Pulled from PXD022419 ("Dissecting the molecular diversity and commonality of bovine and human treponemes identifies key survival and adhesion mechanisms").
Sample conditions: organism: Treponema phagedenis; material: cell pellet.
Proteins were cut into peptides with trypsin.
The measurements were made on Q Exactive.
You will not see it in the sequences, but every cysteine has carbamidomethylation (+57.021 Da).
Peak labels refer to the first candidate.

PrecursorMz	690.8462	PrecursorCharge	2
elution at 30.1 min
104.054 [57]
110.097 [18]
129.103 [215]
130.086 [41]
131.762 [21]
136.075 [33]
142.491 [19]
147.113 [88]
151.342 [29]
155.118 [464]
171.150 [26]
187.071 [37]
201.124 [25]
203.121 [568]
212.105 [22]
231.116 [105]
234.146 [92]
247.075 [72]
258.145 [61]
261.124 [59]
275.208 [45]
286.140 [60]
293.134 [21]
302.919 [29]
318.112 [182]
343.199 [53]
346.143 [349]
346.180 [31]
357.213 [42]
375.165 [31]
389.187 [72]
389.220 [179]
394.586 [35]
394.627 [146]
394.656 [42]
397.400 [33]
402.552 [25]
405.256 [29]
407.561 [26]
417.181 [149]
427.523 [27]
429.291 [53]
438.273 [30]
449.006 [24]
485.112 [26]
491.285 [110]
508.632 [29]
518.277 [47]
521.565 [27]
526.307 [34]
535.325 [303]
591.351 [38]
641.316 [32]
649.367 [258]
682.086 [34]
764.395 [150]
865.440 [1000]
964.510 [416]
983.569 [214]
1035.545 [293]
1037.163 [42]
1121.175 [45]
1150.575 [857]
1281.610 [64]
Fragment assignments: y1 147.113; y2 275.208; y3 438.273; y4 535.325; y5 649.367; y6 764.395; y7 865.440; y8 964.510; y9 1035.545; y9^2 518.277; y10 1150.575; y11 1281.610; y11^2 641.316; b2 231.116; b3 346.143; b4 417.181; y1-H2O 129.103; y1-NH3 130.086; a2 203.121; a4 389.187; internal DA 187.071; internal VT 201.124; internal NP 212.105; internal MD 247.075; internal PY 261.124; internal DAV 286.140; internal MDA 318.112; internal NPY 375.165; internal PYK 389.220; M immonium 104.054; Y immonium 136.075
Assignment: VMDAVTDNPYKK, very strong, 99%
Mods: none; Matched intensity: 75%; Cleavages seen: 11 of 11; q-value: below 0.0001